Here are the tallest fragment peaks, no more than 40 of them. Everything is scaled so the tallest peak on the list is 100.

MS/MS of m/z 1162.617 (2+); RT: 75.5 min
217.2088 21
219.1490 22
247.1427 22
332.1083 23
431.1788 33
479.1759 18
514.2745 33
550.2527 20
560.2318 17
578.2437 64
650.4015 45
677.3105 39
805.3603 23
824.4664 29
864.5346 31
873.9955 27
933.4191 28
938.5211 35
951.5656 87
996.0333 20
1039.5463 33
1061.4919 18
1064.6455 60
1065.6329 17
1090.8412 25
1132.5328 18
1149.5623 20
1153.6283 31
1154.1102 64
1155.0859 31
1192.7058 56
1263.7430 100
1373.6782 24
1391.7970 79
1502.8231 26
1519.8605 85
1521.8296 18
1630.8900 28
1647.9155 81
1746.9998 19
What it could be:
- VFSDEVQQQAQLSTIRSFLK (high)
Modifications: none; Molecular formula: C103H166N28O33; Share of listed intensity explained: 89%; Cleavages seen: 13 of 19; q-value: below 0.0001; Protein match: Eukaryotic translation initiation factor 3 subunit L (Eif3l, Q8QZY1); Residues the ladder does not order: V1-F2, T14-I15, R16-K20
Interpreted peaks:
219.15	a2+
247.14	b2+
332.11	internal SDE
431.18	internal SDEV
479.18	internal FSDE
550.25	a5+
560.23	b5-H2O+
578.24	b5+
650.40	y5+
677.31	b6+
805.36	b7+
824.47	y14++
864.53	y7+
874.00	y15++
933.42	b8+
938.52	y16++
951.57	y8+
996.03	y17++
1039.55	y18++
1061.49	b9+
1064.65	y9+
1132.53	b10+
1153.63	precursor-H2O++
1154.11	precursor-NH3++
1192.71	y10+
1263.74	y11+
1373.68	b12+
1391.80	y12+
1502.82	y13-NH3+
1519.86	y13+
1630.89	y14-NH3+
1647.92	y14+
1747.00	y15+

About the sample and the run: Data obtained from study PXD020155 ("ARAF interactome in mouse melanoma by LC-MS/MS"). The sample originates from Mus musculus. Conditions of this sample: strain: NRAS-mutated mouse melanoma cells; material: cultured melanoma cells; medium: HAM F-12 with 10% fetal bovine serum; extract: anti-ARAF immunoprecipitation, on-bead tryptic digest. enzyme=trypsin. Instrument: Q Exactive HF-X; fragmentation: HCD.